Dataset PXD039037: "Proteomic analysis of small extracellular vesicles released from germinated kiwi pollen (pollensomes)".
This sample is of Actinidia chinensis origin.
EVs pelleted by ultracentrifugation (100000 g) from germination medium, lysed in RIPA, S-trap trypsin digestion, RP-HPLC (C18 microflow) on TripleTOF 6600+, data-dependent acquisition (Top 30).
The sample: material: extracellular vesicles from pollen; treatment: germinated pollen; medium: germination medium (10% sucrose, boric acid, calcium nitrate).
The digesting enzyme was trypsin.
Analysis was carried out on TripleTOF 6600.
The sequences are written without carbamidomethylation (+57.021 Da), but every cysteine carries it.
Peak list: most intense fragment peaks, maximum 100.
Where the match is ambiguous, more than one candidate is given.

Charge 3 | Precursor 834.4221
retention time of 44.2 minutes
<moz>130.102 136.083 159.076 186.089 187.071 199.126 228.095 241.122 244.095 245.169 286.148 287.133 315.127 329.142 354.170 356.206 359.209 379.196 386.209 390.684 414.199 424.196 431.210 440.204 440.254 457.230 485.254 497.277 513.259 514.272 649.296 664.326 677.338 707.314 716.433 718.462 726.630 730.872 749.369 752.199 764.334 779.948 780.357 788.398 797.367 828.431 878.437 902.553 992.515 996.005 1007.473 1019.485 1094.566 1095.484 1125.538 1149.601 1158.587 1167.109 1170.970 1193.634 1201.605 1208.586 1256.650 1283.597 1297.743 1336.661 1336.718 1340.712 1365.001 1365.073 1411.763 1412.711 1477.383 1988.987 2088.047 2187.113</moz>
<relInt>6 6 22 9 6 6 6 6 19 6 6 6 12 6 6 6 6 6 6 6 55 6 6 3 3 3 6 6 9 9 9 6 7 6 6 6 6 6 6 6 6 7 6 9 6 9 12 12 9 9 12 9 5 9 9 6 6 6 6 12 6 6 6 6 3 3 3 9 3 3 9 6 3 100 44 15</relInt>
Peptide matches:
1. DAGAVVPTSYEAFEAVIKETFEK, probability 0.90
Modified residues: none
Formula: C114H173N25O38
Intensity explained: 47%
Backbone bonds with an ion: 9 of 22
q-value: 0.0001
Observed mass: 2500.244 Da
What each peak is: 497.28 is y8^2; 1193.63 is y10 +EA; 1340.71 is y11 +F; 1411.76 is y12 +A; 1988.99 is y17; 2088.05 is y18 +V; 2187.11 is y19 +V; 187.07 is b2 +DA; 244.10 is b3 +G; 315.13 is b4 +A; 414.20 is b5 +V; 513.26 is b6 +V; 1149.60 is y21-NH3^2; 159.08 is a2; 287.13 is a4; 828.43 is parent-H2O^3